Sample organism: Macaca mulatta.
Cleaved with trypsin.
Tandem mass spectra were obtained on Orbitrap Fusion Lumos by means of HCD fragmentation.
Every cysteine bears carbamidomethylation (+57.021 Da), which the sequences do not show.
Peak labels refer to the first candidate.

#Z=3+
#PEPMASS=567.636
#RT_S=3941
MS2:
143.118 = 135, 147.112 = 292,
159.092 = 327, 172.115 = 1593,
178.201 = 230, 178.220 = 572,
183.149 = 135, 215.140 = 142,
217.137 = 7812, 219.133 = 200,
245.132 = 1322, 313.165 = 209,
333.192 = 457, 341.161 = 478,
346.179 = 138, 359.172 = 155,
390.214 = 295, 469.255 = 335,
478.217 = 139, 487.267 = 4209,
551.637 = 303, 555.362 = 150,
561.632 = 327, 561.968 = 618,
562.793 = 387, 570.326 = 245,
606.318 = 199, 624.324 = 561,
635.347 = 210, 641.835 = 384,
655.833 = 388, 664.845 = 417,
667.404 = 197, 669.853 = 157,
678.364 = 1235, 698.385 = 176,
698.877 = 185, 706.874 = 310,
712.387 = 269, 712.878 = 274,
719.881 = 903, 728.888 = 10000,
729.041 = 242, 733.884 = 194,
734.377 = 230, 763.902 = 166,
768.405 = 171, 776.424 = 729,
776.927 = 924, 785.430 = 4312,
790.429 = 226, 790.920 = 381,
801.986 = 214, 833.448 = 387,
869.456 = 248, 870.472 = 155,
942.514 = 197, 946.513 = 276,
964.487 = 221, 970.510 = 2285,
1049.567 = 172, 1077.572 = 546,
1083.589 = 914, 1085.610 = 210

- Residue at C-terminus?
  Lysine, K.

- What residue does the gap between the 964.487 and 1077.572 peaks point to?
  The match is leucine or isoleucine (L/I): gap 113.085, residue mass 113.084.

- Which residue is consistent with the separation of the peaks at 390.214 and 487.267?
  A gap of 97.053 fits proline (P), residue mass 97.053.

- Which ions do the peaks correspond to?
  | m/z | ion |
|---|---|
| 147.112 | y1 +K |
| 333.192 | y2 +W |
| 390.214 | y3 +G |
| 487.267 | y4 +P |
| 624.324 | y5 +H |
| 570.326 | y9^2 |
| 678.364 | y11^2 +SE |
| 728.888 | y12^2 +T |
| 785.430 | y13^2 +L |
| 245.132 | b2 +ML |
| 346.179 | b3 +T |
| 964.487 | b8 |
| 1077.572 | b9 +I |
| 469.255 | y4-H2O |
| 669.853 | y11-NH3^2 |
| 719.881 | y12-H2O^2 |
| 776.424 | y13-H2O^2 |
| 217.137 | a2 |
| 561.632 | precursor-H2O^3 |
| 215.140 | internal LT |
| 341.161 | internal PGW |
| 478.217 | internal HPGW |
| 159.092 | immonium W |
| 561.968 | precursor-H2O^3 isotope |
| 776.927 | y13-H2O^2 isotope |

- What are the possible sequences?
  MLTSERVFIHPGWK, high

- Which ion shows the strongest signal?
  The peak at m/z 728.888 belongs to y12^2, i.e. the last 12 residues (TSERVFIHPGWK), charge 2+.